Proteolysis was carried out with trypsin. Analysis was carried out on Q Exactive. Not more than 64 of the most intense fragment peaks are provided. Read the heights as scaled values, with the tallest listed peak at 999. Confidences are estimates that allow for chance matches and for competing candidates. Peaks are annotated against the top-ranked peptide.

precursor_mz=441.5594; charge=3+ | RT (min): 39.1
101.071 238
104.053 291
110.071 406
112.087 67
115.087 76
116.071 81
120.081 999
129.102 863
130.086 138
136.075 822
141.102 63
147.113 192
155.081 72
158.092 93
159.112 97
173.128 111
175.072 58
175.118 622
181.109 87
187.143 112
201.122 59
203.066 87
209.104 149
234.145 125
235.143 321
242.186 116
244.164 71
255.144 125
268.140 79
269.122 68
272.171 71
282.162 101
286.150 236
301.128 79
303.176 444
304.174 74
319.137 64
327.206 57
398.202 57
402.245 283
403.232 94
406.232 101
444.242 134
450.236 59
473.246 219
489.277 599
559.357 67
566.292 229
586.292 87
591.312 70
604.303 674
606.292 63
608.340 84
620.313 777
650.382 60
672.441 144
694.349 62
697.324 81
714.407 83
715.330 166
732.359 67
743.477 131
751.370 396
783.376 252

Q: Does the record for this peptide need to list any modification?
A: None.

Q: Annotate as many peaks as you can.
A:
101.071: Imm-Q
112.087: Imm-R-17
120.081: Imm-F
158.092: y1-17
175.118: y1
242.186: b2
286.150: y2-17
303.176: y2
402.245: y3
444.242: b4
489.277: y4
586.292: y5-18
591.312: b5
604.303: y5
715.330: y6-17
732.359: y6

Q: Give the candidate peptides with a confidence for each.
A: LKSDFQDSVQR
P(correct): 99%